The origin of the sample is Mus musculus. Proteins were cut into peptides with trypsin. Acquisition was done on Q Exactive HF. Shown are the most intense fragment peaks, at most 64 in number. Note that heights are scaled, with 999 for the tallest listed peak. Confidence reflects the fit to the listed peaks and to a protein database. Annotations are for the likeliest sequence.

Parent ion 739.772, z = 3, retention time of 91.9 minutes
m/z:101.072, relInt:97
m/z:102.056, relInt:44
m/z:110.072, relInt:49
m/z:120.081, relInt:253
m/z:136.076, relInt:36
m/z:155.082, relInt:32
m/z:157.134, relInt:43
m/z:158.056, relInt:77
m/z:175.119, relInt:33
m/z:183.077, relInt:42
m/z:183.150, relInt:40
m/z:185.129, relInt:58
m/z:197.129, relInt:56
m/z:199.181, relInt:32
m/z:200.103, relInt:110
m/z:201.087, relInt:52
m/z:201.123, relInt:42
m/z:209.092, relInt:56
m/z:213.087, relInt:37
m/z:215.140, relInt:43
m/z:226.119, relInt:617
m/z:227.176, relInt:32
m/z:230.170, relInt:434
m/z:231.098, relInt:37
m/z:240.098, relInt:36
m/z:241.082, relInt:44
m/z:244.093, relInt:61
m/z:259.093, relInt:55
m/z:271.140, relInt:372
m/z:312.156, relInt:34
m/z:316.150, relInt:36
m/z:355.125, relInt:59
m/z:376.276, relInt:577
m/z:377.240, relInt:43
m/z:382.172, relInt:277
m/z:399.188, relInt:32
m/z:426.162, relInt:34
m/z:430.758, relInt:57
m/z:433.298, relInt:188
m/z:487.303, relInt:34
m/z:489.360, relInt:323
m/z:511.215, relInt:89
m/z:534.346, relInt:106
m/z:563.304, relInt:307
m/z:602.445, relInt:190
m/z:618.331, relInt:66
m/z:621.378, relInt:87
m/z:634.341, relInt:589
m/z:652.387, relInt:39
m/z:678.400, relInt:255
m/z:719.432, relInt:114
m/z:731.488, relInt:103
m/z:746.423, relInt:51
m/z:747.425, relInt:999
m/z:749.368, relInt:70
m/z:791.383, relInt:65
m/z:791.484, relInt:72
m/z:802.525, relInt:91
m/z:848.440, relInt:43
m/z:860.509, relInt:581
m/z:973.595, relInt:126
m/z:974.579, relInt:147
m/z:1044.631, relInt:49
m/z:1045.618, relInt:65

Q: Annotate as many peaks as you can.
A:
- 376.276: y(1)
- 489.360: y(2)
- 602.445: y(3)
- 731.488: y(4)
- 802.525: y(5)
- 974.579: y(7)
- 1045.618: y(8)
- 377.240: b(1)
- 563.304: b(3)
- 634.341: b(4)
- 747.425: b(5)
- 860.509: b(6)
- 973.595: b(7)
- 1044.631: b(8)
- 719.432: a(5)
- 157.134: int(AI-CO)
- 183.077: int(AE-H2O)
- 185.129: int(AI)
- 199.181: int(II-CO)
- 200.103: int(AQ)
- 201.087: int(AE)
- 227.176: int(II)
- 244.093: int(AGD)
- 271.140: int(AQA)
- 101.072: imm Q
- 102.056: imm E
- 120.081: imm F
- 230.170: whole tag

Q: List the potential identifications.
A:
#1 [TMT6plex]-FADAIILAQAGDAELLK[TMT6plex], very high, 99%

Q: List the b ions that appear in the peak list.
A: b1, b3, b4, b5, b6, b7 and b8.

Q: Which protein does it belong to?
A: Protein transport protein Sec31B (Sec31b, Q3TZ89), residues 574 to 590.

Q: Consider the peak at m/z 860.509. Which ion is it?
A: What appears at m/z 860.509 is b(6), namely the first 6 residues (FADAII), charge 1+.